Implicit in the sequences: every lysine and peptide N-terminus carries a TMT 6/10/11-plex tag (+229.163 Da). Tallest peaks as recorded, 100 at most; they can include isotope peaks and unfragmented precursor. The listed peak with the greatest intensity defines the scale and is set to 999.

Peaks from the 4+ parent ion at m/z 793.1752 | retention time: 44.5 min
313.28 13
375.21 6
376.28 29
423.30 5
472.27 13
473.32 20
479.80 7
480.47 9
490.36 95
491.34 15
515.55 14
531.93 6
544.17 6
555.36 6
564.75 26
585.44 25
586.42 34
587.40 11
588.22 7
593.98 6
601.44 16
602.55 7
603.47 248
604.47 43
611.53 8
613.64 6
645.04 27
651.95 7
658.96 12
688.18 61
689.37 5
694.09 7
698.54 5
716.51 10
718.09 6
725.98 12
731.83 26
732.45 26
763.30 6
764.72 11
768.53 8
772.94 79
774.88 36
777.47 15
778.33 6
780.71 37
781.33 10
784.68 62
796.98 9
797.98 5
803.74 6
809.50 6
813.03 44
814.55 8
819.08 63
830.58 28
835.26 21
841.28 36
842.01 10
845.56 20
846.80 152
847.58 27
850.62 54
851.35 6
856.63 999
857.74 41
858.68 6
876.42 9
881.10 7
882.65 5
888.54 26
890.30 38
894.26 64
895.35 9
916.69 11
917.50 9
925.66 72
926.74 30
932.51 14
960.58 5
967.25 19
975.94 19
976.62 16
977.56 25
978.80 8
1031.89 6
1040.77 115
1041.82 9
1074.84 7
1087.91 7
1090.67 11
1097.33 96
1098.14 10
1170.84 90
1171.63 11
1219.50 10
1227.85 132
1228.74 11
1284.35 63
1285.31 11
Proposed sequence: RLFAQLAGDDM(+15.99)EVSATELM(+15.99)NILNK - almost certain, 99%
Mass error: +4.8 ppm; Explained intensity: 64%; Cleavages seen: 11 of 23; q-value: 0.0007; Protein match: Calpain small subunit 1 (CAPNS1, P04632); Location: 103-126
Labelled peaks: 376.28 y_1, 473.32 y_2-NH3, 490.36 y_2, 491.34 y_2 13C, 585.44 y_3-H2O, 586.42 y_3-NH3, 587.40 y_3-NH3 13C, 603.47 y_3, 604.47 y_3 13C, 732.45 b_11++, 830.58 y_5, 846.80 b_13++, 856.63 b_21+++, 890.30 b_14++, 925.66 b_15++, 977.56 y_6, 1040.77 b_17++, 1097.33 b_18++, 1170.84 b_19++, 1227.85 b_20++, 1284.35 b_21++

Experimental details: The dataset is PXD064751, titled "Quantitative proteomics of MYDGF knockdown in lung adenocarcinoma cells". The specimen is from Homo sapiens. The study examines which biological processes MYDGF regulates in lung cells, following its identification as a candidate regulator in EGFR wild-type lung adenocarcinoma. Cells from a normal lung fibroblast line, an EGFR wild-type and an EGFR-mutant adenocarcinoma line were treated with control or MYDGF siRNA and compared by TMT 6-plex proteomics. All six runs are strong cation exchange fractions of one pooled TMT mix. The digesting enzyme was trypsin. Note that the data were acquired on Orbitrap Fusion Lumos with CID fragmentation. Expect fragment mass errors of up to 0.5 m/z.